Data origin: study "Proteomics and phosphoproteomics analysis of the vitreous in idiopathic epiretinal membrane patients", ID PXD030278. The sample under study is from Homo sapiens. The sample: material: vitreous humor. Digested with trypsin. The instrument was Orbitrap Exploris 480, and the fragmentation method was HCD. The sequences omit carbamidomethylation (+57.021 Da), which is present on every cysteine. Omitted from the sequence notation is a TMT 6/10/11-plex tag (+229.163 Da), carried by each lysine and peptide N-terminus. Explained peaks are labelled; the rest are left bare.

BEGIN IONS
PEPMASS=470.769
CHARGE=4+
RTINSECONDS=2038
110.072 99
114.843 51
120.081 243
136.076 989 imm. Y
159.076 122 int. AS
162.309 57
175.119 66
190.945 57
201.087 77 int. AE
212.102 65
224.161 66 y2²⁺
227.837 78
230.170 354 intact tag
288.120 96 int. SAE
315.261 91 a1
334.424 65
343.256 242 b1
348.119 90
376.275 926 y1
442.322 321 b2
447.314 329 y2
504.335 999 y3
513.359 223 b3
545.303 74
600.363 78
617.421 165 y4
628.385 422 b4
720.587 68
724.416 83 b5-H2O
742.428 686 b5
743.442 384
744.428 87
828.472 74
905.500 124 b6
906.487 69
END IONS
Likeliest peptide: LVADNYASAELGAK (99%)
Formula: C78[13C]8H140N18[15N]2O26; Calculated mass: 1879.0457 Da; Share of listed intensity explained: 79%; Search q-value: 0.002